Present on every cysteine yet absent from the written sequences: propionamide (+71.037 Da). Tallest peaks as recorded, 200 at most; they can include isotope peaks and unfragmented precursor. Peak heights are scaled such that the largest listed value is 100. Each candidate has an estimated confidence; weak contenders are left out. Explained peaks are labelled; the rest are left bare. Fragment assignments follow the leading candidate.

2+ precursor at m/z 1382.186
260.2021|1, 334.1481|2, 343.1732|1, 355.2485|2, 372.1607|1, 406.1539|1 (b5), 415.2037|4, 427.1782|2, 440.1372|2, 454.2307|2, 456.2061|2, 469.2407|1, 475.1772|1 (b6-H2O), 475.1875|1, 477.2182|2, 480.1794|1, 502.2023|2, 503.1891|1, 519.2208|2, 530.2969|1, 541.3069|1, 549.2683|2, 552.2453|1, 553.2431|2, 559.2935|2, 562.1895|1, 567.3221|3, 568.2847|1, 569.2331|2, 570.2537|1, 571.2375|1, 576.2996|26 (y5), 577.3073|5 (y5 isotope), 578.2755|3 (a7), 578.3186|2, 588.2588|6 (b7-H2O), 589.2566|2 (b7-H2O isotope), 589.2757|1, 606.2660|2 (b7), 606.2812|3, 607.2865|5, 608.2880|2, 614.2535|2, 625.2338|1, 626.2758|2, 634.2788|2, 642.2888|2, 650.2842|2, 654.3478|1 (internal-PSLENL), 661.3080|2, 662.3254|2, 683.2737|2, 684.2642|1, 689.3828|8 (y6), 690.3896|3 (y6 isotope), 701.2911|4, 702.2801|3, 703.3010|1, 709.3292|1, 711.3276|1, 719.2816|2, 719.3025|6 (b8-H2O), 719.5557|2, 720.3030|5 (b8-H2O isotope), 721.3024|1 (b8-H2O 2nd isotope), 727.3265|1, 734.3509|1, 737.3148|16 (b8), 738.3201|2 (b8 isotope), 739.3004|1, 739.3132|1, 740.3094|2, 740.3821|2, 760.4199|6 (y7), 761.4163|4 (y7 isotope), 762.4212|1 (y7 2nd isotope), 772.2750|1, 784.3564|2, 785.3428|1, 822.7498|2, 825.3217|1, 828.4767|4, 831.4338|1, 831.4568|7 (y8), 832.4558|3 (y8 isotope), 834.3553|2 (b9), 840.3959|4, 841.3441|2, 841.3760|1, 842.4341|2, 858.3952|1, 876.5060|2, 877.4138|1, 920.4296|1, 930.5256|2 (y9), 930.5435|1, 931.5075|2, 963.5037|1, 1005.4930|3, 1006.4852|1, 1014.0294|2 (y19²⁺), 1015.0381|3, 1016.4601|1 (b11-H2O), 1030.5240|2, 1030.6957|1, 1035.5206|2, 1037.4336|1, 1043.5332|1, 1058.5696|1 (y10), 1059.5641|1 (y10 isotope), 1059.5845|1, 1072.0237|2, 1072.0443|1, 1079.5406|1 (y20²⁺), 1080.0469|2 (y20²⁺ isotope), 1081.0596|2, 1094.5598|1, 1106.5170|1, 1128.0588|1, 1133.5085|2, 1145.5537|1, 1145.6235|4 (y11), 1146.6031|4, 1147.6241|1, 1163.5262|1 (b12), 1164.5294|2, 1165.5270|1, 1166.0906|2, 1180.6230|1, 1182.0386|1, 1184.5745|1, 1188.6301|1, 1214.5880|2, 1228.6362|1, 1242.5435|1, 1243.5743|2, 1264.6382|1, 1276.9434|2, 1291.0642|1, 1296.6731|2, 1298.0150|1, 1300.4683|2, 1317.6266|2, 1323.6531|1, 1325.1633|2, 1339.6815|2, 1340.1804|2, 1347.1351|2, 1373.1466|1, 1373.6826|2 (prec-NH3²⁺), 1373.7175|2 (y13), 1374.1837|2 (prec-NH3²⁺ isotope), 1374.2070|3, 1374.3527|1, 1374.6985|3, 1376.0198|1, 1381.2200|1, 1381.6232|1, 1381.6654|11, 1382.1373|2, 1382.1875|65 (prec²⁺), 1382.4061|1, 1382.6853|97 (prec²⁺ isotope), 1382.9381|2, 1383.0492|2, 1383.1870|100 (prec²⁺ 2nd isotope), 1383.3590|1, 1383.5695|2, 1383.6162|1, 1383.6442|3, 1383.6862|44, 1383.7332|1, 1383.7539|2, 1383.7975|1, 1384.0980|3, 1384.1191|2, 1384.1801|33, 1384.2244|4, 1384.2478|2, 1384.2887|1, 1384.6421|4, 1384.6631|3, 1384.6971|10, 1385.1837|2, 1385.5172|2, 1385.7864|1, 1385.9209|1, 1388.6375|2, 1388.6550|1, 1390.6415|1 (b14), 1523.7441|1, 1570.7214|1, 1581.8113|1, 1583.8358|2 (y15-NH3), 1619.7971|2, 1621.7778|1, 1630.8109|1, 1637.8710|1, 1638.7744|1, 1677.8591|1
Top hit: SSSSGSLMPSLENLDLSQVAAISNDLK 0.90
Mods: none
Molecular formula: C115H195N31O45S
Share of listed intensity explained: 52%
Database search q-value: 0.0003
Observed mass: 2762.357 Da
Cleavage: one end was not made by the enzyme

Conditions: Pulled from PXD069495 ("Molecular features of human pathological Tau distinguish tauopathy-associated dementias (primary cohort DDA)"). Sample source (organism): Homo sapiens. Proteins were subjected to digestion with trypsin. Measurements were performed with timsTOF Pro as the instrument.